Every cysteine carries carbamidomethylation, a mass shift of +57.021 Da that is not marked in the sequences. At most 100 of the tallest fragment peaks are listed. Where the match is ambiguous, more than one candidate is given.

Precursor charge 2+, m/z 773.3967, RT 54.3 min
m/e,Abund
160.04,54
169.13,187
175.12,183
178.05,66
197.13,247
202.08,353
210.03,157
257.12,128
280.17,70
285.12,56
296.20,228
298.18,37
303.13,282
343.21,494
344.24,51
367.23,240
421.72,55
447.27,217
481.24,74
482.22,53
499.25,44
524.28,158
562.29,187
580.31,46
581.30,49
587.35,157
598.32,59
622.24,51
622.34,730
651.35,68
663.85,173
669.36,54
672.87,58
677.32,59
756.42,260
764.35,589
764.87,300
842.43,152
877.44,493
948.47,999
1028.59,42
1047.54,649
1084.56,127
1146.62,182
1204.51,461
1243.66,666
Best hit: SNTPVVAISDDGSKR [99%]
Molecular formula: C63H108N20O25 | Share of listed intensity explained: 75% | Cleavages seen: 11 of 14 | Protein: Large ribosomal subunit assembly factor BipA (typA, Q9HU67) | Protein positions: 233-247 | Protein's organism: Pseudomonas aeruginosa
What each peak is:
int. PV-CO	169.13
y1	175.12
int. PV	197.13
b2	202.08
int. TPV-H2O	280.17
b3-H2O	285.12
int. PVV	296.20
int. TPV	298.18
b3	303.13
int. PVVA	367.23
y4	447.27
b5-H2O	481.24
b5-NH3	482.22
b5	499.25
y10(2+)	524.28
y5	562.29
b6-H2O	580.31
b6-NH3	581.30
b6	598.32
y12(2+)	622.34
b7-H2O	651.35
y13-H2O(2+)	663.85
b7	669.36
y13(2+)	672.87
y6	677.32
y7	764.35
y8	877.44
y9	948.47
y10	1047.54
y11	1146.62
y12	1243.66

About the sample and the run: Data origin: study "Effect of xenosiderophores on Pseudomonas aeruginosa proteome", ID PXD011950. Sample source (organism): Pseudomonas aeruginosa PAO1. Conditions of this sample: strain: PAO1; material: cell lysate; medium: iron-starvation medium. Digested with trypsin. Analysis was carried out on Q Exactive.